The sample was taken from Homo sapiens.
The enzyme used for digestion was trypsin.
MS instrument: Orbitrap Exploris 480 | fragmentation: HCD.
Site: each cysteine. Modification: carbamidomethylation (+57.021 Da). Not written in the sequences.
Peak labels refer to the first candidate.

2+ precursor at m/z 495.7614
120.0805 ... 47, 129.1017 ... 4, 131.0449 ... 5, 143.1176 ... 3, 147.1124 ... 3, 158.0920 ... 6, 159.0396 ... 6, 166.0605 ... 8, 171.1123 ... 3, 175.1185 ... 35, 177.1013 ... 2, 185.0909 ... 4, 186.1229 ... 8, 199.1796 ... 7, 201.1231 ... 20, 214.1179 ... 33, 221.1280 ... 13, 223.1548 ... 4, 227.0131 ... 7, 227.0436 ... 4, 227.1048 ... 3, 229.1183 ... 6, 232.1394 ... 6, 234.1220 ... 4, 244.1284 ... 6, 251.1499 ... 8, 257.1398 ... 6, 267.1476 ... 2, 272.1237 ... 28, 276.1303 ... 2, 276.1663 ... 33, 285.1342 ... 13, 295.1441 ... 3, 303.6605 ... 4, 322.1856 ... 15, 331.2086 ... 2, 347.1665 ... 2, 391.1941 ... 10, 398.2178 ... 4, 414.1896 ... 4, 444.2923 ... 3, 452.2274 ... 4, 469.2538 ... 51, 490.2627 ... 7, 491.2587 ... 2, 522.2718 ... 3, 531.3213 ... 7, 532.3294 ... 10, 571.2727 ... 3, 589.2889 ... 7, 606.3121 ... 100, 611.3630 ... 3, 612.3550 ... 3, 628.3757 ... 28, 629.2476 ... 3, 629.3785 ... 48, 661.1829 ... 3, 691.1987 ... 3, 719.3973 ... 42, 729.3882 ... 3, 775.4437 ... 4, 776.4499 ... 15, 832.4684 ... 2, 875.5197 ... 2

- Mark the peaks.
  Imm-F	120.0805
a1	131.0449
y1-NH3	158.0920
b1	159.0396
y1	175.1185
IH-CO internal	223.1548
a2	244.1284
IH internal	251.1499
HF-CO internal	257.1398
b2	272.1237
HF internal	285.1342
y4-NH3^2+	295.1441
y4^2+	303.6605
y2	322.1856
IHF internal	398.2178
y3-NH3	452.2274
y3	469.2538
y4-NH3	589.2889
y4	606.3121
y5	719.3973

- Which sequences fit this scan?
  * [Carbamyl]-DIIHFFR: fairly confident, 85%

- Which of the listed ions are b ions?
  b1 and b2.

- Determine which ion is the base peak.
  mz=606.3121; ion=y4; description=the last 4 residues (HFFR), charge 1+